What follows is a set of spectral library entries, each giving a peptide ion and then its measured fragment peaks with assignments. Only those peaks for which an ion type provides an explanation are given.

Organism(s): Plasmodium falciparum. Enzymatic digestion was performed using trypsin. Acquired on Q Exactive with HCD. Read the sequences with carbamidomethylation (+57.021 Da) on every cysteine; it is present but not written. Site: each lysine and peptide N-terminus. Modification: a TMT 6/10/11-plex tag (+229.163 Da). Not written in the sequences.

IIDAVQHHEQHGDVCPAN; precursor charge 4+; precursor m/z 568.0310
110.072 100 imm H
116.034 3 y1-NH3
133.043 21 imm C(cam)
133.061 46 y1
141.102 7 internal PA-CO
169.097 6 internal PA
230.170 41 intact tag
310.115 6 internal HGD
315.260 4 a1
343.254 10 b1
395.167 4 internal HEQ
456.338 5 b2
503.796 4 b7^2
532.282 4 b12^3
570.624 39 b13^3
571.366 22 b3
572.328 3 b8^2
636.849 10 b9^2
642.403 23 b4
700.878 13 b10^2
741.471 14 b5
855.429 10 b13^2
869.530 16 b6
1006.591 4 b7
Confidence: 0.99